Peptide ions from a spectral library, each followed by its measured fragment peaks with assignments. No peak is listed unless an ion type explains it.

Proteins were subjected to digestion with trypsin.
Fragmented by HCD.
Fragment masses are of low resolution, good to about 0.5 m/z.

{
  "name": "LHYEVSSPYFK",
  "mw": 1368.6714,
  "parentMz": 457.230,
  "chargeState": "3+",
  "mz": [120.1, 129.1, 136.1, 147.2, 223.2, 233.1, 251.2, 276.2, 277.7, 294.2, 396.2, 414.3, 515.3, 543.4, 544.4, 554.4, 555.4, 641.4, 642.5],
  "intensity": [156, 241, 383, 362, 172, 392, 999, 88, 131, 562, 54, 486, 65, 368, 122, 318, 153, 80, 90],
  "annotation": ["imm(F)", "y1-H2O", "imm(Y)", "y1", "a2", "b2-H2O", "b2", "y2-H2O", "y4++", "y2", "b3-H2O", "b3 or y7++", "a4", "b4", "b4 isotope", "y4", "y4 isotope", "y5", "b5"]
}
Match confidence: high

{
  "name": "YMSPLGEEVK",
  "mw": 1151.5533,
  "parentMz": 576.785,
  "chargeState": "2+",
  "mz": [129.1, 147.1, 246.2, 267.1, 295.1, 357.2, 375.3, 382.3, 386.4, 561.3, 562.3, 674.5, 675.5, 771.5, 772.5, 858.6, 859.6, 989.7],
  "intensity": [152, 184, 246, 999, 257, 98, 97, 79, 159, 520, 122, 234, 110, 404, 169, 715, 323, 86],
  "annotation": ["y1-H2O", "y1", "y2", "a2", "b2", "y3-H2O", "y3", "b3", "y7++", "y5", "y5 isotope", "y6", "y6 isotope", "y7", "y7 isotope", "y8", "y8 isotope", "y9"]
}
Match confidence: high